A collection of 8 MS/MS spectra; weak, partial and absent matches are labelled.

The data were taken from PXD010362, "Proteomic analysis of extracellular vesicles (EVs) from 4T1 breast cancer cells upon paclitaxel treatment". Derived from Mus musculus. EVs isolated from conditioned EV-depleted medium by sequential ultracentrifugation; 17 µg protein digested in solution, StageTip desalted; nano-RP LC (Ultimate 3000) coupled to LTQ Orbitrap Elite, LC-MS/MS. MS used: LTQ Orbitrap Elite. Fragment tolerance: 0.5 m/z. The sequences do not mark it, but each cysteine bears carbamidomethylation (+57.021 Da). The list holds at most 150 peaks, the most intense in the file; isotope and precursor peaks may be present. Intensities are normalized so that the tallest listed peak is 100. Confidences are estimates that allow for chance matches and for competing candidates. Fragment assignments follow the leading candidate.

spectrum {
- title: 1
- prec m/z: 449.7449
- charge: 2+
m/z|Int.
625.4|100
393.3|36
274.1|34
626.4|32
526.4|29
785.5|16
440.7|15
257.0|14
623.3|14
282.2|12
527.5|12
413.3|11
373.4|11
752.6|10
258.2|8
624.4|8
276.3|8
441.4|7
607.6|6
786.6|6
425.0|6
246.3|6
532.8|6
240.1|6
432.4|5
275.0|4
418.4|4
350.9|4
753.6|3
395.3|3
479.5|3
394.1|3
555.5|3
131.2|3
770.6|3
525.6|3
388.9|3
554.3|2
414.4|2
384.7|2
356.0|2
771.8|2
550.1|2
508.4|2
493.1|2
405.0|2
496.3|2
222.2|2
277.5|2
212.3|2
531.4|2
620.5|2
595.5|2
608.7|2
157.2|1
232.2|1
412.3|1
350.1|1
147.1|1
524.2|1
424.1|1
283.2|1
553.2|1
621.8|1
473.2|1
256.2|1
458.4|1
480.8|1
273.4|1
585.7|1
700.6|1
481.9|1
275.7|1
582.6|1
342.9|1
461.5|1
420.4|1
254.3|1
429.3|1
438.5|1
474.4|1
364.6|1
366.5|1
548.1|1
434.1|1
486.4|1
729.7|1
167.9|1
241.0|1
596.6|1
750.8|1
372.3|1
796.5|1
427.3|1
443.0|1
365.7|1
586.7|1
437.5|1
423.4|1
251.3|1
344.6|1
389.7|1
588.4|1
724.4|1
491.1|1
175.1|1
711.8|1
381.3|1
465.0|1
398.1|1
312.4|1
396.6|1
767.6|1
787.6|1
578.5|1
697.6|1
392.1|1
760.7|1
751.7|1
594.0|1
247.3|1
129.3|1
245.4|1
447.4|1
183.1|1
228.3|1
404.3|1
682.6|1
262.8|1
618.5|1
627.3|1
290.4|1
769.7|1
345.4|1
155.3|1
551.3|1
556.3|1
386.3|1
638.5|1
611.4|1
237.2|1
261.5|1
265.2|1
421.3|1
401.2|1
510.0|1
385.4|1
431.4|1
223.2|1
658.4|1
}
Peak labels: none
Possible identities: no reliable match

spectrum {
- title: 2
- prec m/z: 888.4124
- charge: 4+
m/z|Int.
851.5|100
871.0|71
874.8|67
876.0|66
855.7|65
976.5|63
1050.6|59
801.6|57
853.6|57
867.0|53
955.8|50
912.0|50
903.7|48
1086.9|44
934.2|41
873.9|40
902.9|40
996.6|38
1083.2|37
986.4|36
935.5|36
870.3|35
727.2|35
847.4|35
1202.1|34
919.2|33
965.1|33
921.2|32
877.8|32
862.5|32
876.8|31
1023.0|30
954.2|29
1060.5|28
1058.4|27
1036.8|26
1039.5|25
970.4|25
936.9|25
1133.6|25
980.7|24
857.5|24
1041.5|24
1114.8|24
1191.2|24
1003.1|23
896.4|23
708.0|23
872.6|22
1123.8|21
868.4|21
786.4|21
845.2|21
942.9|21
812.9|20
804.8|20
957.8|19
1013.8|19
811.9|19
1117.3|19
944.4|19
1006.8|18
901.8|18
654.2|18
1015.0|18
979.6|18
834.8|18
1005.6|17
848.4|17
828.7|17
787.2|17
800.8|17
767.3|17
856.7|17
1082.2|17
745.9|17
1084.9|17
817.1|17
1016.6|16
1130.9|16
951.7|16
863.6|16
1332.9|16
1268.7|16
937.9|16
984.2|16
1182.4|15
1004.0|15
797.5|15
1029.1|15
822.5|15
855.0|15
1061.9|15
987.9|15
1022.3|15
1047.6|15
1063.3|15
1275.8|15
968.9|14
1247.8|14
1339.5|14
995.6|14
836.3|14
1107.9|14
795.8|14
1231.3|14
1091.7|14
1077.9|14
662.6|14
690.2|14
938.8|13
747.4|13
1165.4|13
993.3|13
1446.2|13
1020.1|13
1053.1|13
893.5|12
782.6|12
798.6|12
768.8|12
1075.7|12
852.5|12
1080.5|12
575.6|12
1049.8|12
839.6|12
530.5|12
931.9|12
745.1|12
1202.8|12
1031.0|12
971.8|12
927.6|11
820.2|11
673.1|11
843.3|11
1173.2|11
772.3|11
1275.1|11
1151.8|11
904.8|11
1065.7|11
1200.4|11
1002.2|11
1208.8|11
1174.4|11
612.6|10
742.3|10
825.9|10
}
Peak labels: none
Possible identities: none found

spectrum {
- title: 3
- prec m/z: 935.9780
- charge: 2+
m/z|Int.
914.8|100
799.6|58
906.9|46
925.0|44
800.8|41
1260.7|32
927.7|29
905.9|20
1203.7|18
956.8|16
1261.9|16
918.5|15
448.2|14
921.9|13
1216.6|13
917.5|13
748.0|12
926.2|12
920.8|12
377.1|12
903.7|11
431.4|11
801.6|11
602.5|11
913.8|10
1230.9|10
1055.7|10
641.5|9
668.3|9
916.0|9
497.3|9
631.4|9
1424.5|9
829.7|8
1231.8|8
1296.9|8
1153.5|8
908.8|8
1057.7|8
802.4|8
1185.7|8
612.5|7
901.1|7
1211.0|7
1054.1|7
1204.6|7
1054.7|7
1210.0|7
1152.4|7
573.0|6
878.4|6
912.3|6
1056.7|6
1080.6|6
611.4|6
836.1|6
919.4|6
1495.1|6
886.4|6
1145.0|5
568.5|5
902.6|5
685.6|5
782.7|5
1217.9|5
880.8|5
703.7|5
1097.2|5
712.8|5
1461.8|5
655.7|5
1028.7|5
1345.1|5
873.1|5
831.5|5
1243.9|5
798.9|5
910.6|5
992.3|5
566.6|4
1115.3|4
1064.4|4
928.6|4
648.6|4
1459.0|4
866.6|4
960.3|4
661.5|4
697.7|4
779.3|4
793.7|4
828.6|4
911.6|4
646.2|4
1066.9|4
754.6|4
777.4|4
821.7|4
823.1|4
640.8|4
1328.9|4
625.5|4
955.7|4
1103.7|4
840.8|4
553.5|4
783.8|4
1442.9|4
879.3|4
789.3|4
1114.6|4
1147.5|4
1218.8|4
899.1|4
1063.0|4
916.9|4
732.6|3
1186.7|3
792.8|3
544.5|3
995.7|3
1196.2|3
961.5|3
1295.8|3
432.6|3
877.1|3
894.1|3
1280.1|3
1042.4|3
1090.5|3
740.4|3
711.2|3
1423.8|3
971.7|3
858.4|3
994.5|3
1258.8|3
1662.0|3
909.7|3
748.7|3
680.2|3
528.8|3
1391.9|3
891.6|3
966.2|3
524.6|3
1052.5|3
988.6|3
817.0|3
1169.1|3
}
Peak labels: 431.4 = y3, 544.5 = y4, 799.6 = y7, 927.7 = y8, 1203.7 = y10, 602.5 = y10²⁺, 1260.7 = y11, 1423.8 = y12, 748.0 = y13²⁺, 829.7 = y14²⁺, 910.6 = y8-NH3, 928.6 = y8 isotope, 1204.6 = y10 isotope
Possible identities:
1. [Acetyl]-GIYAYGFEKPSAIQQR as its M+1 isotope	0.99
Theoretical neutral mass: 1868.9421 Da
Explained intensity: 17%

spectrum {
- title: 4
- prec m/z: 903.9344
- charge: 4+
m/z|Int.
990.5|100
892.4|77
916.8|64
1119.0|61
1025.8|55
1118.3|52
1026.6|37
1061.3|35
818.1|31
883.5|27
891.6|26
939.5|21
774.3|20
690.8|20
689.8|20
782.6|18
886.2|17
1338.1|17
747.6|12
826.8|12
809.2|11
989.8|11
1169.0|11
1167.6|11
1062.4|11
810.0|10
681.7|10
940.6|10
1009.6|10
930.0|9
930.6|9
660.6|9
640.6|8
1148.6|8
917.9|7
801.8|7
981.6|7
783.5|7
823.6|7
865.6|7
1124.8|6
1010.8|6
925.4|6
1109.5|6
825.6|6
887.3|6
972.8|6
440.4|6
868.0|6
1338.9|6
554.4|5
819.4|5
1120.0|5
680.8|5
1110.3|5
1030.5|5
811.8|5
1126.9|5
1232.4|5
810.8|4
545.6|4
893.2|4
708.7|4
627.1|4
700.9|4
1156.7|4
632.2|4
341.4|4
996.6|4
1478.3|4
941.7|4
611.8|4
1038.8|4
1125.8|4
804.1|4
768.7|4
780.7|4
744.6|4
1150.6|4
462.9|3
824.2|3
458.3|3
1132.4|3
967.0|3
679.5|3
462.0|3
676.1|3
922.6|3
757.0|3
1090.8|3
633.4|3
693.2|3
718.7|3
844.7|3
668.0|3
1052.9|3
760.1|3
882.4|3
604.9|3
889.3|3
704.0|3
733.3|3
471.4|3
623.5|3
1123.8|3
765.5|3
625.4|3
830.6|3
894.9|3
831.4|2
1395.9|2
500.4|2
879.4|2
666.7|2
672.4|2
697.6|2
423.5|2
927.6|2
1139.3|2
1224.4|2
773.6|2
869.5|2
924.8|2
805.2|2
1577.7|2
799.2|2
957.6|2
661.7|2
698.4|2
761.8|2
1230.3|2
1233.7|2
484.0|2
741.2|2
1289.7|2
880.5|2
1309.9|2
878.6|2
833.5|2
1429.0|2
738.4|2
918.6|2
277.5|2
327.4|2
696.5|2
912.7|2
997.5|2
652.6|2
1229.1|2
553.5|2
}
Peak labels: none
Possible identities: unidentified

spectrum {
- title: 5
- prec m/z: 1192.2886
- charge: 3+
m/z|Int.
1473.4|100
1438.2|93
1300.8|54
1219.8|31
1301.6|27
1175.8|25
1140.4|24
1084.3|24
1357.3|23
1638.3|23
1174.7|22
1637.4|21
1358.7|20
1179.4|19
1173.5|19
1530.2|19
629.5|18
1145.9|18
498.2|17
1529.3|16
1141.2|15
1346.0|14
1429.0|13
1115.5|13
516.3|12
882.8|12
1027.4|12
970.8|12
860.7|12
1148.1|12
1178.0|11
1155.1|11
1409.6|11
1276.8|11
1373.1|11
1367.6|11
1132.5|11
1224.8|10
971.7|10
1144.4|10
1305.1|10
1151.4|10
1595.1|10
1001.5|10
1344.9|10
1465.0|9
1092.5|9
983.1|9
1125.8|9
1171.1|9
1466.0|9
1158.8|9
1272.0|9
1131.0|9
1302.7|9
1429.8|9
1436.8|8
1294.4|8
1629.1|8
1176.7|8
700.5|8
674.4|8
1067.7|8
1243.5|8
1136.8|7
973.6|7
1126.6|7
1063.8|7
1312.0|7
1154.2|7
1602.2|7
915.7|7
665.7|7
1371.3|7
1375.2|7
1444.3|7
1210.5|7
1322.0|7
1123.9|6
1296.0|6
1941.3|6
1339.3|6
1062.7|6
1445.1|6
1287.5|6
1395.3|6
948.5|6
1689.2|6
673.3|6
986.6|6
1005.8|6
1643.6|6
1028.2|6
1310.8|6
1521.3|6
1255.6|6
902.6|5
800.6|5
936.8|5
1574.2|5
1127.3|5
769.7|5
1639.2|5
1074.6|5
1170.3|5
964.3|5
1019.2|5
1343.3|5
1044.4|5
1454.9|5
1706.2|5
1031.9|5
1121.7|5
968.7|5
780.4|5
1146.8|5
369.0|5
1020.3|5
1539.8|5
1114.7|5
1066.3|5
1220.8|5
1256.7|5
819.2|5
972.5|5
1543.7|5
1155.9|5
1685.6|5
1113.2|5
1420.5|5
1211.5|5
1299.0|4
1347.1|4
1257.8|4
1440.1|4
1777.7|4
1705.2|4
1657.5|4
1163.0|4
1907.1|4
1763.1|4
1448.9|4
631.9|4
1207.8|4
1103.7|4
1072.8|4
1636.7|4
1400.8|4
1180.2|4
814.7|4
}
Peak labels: none
Possible identities: not identified

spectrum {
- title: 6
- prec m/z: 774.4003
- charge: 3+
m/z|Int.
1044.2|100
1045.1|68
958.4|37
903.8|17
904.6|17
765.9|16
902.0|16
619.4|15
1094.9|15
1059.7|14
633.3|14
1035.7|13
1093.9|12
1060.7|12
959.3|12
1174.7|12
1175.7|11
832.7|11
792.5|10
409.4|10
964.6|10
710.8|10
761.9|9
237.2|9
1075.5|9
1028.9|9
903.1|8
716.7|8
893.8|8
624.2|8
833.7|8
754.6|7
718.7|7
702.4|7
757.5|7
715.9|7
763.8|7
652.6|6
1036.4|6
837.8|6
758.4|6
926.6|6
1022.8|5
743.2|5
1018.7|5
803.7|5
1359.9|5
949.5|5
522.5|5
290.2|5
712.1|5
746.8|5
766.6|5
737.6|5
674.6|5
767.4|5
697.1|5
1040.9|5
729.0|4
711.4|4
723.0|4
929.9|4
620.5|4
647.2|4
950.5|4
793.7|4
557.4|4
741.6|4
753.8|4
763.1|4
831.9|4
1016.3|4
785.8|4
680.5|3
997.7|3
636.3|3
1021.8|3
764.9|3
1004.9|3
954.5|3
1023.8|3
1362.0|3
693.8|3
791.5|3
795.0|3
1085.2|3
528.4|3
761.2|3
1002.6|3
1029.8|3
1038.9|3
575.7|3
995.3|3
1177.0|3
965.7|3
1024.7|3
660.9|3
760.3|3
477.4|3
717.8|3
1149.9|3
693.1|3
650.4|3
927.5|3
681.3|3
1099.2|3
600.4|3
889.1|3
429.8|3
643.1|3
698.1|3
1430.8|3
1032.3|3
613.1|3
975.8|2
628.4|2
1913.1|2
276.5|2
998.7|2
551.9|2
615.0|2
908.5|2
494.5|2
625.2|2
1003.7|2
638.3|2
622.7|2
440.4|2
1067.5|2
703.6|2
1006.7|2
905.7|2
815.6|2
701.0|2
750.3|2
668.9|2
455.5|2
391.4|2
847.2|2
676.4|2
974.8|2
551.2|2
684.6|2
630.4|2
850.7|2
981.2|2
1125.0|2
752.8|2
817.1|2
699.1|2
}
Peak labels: none
Possible identities: unidentified

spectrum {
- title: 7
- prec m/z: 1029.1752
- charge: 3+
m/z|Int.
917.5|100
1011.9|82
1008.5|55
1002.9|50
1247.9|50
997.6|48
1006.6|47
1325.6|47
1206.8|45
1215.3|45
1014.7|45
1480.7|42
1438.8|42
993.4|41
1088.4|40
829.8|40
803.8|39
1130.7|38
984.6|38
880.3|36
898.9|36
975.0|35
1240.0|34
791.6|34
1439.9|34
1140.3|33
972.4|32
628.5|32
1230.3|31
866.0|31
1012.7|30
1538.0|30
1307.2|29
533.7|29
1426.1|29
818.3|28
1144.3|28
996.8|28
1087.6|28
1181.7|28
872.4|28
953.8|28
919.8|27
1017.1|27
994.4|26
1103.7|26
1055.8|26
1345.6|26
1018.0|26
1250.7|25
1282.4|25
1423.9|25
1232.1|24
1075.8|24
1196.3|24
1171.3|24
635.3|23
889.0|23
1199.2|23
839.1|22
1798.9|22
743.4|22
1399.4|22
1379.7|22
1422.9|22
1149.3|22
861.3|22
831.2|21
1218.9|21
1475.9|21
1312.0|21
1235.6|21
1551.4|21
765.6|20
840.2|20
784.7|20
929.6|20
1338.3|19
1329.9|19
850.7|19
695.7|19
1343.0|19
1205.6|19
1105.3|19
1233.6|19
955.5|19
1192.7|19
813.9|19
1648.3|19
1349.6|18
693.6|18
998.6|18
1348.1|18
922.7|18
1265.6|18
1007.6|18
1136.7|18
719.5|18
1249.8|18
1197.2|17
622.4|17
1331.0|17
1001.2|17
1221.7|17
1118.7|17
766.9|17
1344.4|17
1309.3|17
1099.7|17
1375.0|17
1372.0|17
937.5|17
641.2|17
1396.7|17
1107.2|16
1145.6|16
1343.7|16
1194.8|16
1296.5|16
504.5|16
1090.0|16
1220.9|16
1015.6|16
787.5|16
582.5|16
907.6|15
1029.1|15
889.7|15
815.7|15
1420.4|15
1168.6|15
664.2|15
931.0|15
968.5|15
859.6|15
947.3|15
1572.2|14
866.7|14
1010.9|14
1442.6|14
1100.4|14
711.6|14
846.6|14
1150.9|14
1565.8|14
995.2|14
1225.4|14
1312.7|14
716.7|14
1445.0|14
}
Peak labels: none
Possible identities: none found

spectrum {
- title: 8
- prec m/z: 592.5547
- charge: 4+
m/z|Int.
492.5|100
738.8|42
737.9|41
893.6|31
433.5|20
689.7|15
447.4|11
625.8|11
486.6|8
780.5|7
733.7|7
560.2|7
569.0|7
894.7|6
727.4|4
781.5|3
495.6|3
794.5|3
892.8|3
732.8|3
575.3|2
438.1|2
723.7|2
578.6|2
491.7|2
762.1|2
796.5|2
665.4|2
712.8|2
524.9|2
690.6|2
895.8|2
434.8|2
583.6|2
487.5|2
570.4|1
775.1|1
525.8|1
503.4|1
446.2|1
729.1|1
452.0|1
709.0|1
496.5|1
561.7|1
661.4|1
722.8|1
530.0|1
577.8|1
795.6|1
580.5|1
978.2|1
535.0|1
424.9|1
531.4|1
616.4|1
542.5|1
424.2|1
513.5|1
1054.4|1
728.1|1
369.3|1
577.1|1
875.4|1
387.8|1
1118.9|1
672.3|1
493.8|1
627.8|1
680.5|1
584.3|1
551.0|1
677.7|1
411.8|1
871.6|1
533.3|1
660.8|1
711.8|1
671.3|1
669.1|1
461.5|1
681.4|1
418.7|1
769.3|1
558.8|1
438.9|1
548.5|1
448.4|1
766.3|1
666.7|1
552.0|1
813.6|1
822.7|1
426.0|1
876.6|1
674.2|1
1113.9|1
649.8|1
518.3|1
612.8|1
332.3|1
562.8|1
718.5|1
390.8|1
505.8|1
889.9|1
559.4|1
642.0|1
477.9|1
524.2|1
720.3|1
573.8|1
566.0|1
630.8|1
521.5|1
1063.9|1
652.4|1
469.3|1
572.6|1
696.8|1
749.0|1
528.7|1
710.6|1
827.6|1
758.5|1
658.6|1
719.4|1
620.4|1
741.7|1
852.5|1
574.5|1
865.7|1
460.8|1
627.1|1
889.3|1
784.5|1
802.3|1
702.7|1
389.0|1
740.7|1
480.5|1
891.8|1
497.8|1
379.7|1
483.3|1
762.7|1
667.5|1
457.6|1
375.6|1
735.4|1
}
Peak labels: none
Possible identities: no reliable match